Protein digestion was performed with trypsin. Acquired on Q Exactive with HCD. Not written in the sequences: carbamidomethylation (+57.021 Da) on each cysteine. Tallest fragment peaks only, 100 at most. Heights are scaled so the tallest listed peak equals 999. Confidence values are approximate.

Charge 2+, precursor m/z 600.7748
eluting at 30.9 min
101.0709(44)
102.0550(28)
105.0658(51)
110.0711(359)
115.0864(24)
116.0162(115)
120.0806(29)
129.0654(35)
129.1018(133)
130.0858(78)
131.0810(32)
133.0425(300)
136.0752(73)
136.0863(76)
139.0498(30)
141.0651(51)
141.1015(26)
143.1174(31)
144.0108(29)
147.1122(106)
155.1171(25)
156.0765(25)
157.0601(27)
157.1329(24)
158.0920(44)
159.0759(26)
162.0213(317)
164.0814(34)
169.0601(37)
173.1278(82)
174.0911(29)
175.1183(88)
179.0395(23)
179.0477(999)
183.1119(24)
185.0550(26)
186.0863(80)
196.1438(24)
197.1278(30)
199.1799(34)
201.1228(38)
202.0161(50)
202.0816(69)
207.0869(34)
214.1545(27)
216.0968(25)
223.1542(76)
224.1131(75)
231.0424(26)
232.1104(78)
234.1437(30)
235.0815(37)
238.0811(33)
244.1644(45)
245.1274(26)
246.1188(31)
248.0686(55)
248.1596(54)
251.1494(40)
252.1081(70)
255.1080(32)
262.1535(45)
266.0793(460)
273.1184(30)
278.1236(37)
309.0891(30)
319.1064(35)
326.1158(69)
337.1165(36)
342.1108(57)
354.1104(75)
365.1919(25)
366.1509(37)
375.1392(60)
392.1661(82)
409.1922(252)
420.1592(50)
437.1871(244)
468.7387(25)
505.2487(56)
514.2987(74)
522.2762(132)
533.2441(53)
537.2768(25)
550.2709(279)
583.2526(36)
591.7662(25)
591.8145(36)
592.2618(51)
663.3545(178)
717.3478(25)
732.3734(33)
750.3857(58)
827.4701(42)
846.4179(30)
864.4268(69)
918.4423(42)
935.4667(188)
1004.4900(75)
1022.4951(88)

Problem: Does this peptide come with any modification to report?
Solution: No modification to report.

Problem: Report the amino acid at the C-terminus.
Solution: C, cysteine.

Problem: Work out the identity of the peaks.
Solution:
m/z 179.0477: y1 +C
m/z 266.0793: y2 +S
m/z 337.1165: y3 +A
m/z 186.0863: b2 +AN
m/z 437.1871: b4 +NH
m/z 550.2709: b5 +I
m/z 663.3545: b6 +I
m/z 750.3857: b7 +S
m/z 864.4268: b8 +N
m/z 935.4667: b9 +A
m/z 1022.4951: b10 +S
m/z 248.0686: y2-H2O
m/z 319.1064: y3-H2O
m/z 169.0601: b2-NH3
m/z 420.1592: b4-NH3
m/z 533.2441: b5-NH3
m/z 732.3734: b7-H2O
m/z 846.4179: b8-H2O
m/z 918.4423: b9-NH3
m/z 1004.4900: b10-H2O
m/z 158.0920: a2
m/z 409.1922: a4
m/z 522.2762: a5
m/z 591.7662: p-H2O^2
m/z 592.2618: p-NH3^2
m/z 131.0810: AS-CO internal
m/z 141.0651: AS-H2O internal
m/z 159.0759: AS internal
m/z 173.1278: IS-CO internal
m/z 183.1119: IS-H2O internal
m/z 201.1228: IS internal
m/z 202.0816: SN internal
m/z 223.1542: HI-CO internal
m/z 224.1131: NH-CO internal
m/z 251.1494: HI internal
m/z 252.1081: NH internal
m/z 255.1080: SNA-H2O internal
m/z 273.1184: SNA internal
m/z 365.1919: NHI internal
m/z 366.1509: NNH internal
m/z 110.0711: Imm-H
m/z 133.0425: Imm-C(cam)

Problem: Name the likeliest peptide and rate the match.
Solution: ANNHIISNASC
ID confidence: very strong, 99%